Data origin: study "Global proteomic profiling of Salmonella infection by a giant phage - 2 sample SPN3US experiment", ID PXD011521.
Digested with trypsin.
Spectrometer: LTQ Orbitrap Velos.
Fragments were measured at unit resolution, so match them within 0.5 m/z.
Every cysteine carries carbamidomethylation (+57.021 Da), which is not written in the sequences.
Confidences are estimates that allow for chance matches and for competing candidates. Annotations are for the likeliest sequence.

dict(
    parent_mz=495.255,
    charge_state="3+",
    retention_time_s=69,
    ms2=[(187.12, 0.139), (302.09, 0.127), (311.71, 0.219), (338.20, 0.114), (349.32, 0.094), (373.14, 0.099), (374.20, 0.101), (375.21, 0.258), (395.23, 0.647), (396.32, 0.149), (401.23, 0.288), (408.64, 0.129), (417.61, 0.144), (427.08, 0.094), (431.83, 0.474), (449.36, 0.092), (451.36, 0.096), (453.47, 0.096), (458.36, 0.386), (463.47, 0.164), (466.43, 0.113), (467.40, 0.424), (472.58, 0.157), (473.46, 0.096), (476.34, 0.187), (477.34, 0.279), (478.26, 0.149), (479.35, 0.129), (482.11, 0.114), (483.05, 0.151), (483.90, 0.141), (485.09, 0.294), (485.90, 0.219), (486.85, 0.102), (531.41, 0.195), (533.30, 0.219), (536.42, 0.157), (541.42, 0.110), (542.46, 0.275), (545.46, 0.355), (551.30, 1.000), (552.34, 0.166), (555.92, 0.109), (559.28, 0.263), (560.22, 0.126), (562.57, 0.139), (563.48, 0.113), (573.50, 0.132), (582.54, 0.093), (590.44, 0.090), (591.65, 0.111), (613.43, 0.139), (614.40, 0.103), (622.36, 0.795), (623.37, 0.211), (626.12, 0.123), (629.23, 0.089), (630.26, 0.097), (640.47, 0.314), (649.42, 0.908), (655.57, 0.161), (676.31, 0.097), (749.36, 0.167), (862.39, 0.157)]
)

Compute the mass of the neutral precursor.
1482.743 Da; that is (m/z − 1.00728) times 3.

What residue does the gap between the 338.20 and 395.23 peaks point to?
Measured gap 57.03 versus residue mass 57.02: a match to glycine (G).

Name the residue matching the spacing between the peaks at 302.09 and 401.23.
Gap 99.14: valine (V), residue mass 99.07.

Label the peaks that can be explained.
338.20	y(2) +YR
395.23	y(3) +G
551.30	y(5) +GV
622.36	y(6) +A
463.47	y(8)++ +W(kyn)I
542.46	y(10)++ +GT
649.42	y(12)++ +DV
187.12	b(2) +SV
302.09	b(3) +D
401.23	b(4) +V
559.28	b(6) +GT
749.36	b(7) +W(kyn)
375.21	b(7)++
862.39	b(8) +I
431.83	b(8)++
467.40	b(9)++ +A
545.46	b(11)++ +GV
655.57	b(13)++ +GY
640.47	y(12)-H2O++
458.36	b(9)-H2O++ or b(5)
533.30	y(5)-H2O or y(10)-H2O++
396.32	y(3) M+1
552.34	y(5) M+1
560.22	b(6) M+1
623.37	y(6) M+1

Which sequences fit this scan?
SVDVGTW(kyn)IAGVGYR (confidence 0.90)

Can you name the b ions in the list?
b2, b3, b4, b6, b7, b8, b9, b11 and b13.

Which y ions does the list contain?
y2, y3, y5, y6, y8, y10 and y12.